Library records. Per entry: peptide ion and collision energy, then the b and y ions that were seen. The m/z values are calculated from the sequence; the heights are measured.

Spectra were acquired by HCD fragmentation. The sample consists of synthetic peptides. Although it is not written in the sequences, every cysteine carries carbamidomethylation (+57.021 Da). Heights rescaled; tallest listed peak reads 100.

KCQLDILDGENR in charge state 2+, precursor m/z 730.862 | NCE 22
175.119 5 y1
289.133 19 b2
289.162 26 y2
417.191 7 b3
418.204 2 y3
475.226 92 y4
530.276 14 b4
590.253 23 y5
645.302 39 b5
666.814 100 y11^2+
703.337 35 y6
758.387 17 b6
816.421 33 y7
871.471 10 b7
931.448 27 y8
986.498 46 b8
1044.532 20 y9
1172.591 36 y10
1286.604 3 b11
1332.621 32 y11

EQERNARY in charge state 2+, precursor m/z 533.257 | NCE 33
340.185 29 y5^2+
409.219 14 y3
442.720 100 b7^2+
468.736 57 y7^2+
523.262 29 y4

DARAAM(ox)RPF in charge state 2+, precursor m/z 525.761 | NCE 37
166.086 5 y1
187.071 18 b2
263.139 100 y2
343.172 23 b3
394.695 27 b7^2+
414.210 5 b4
419.240 18 y3
443.222 5 b8^2+
468.248 91 y8^2+
485.247 59 b5
566.276 5 y4
632.282 5 b6
637.313 9 y5
708.350 27 y6

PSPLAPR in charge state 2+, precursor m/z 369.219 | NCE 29
175.119 6 y1
185.092 24 b2
272.172 10 y2
277.176 56 y5^2+
320.692 2 y6^2+
343.209 34 y3
456.293 42 y4
553.346 100 y5
640.378 40 y6

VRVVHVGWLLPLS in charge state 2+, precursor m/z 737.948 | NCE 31
219.134 7 y2
316.187 100 y3
345.724 1 b6^2+
355.245 1 b3
374.235 7 b7^2+
429.271 14 y4
454.314 5 b4
467.275 57 b8^2+
523.817 97 b9^2+
580.359 54 b10^2+
591.373 9 b5
628.885 14 b11^2+
685.427 7 b12^2+
690.441 9 b6
747.462 6 b7
933.542 7 b8
1046.626 17 b9
1159.710 76 b10

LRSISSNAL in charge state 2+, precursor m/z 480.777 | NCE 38
132.102 46 y1
203.139 15 y2
270.192 8 b2
279.174 5 b5^2+
357.224 13 b3
415.230 4 b8^2+
470.309 20 b4
557.341 26 b5
644.373 25 b6
758.416 100 b7
829.453 10 b8

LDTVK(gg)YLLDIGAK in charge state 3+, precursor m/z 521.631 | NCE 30
147.113 6 y1
218.150 5 y2
229.118 32 b2
275.171 22 y3
308.687 4 y6^2+
330.166 13 b3
336.190 2 b5^2+
365.229 3 y7^2+
388.255 39 y4
417.721 2 b6^2+
429.234 5 b4
474.263 2 b7^2+
503.282 52 y5
567.830 28 y9^2+
616.366 100 y6
617.364 34 y10^2+
667.888 8 y11^2+
671.372 10 b5
725.401 7 y12^2+
729.451 36 y7
834.436 19 b6
892.514 31 y8
947.520 8 b7
1134.652 7 y9

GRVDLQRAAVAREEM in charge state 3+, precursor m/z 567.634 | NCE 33
150.058 12 y1
214.130 6 b2
413.238 25 b7^2+
428.225 56 b4
448.757 3 b8^2+
484.275 6 b9^2+
516.766 3 y9^2+
533.809 16 b10^2+
541.309 16 b5
564.245 3 y4
569.328 12 b11^2+
580.796 9 y10^2+
635.282 16 y5
637.338 100 y11^2+
669.368 9 b6
694.851 31 y12^2+
734.350 16 y6
744.385 38 y13^2+
805.387 16 y7
876.424 22 y8

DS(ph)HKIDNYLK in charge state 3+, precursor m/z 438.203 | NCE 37
147.113 100 y1
260.197 43 y2
423.260 22 y3
537.303 14 y4
652.330 14 y5
765.414 9 y6

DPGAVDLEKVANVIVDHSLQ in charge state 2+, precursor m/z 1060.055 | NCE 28
147.076 8 y1
260.160 3 y2
270.108 2 b3
341.146 8 b4
440.214 9 b5
484.251 9 y4
555.241 6 b6
599.278 11 y5
668.325 7 b7
698.347 8 y6
782.938 2 y14^2+
797.368 10 b8
811.431 9 y7
818.433 1 b16^2+
840.452 3 y15^2+
886.963 8 b17^2+
889.986 7 y16^2+
910.499 3 y8
930.479 20 b18^2+
954.015 17 y18^2+
987.021 19 b19^2+
1002.542 100 y19^2+
1024.542 12 y9
1095.568 14 b11
1194.648 7 y11
1209.611 2 b12
1308.679 3 b13
1322.743 5 y12
1421.763 2 b14
1520.832 2 b15

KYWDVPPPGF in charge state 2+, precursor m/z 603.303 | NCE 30
166.086 24 y1
223.108 3 y2
292.166 4 b2
320.160 64 y3
346.674 3 b5^2+
395.200 29 b6^2+
417.213 79 y4
443.727 4 b7^2+
478.245 8 b3
492.253 1 b8^2+
514.266 98 y5
593.272 12 b4
692.340 100 b5
789.393 22 b6
886.446 14 b7
1040.520 7 b9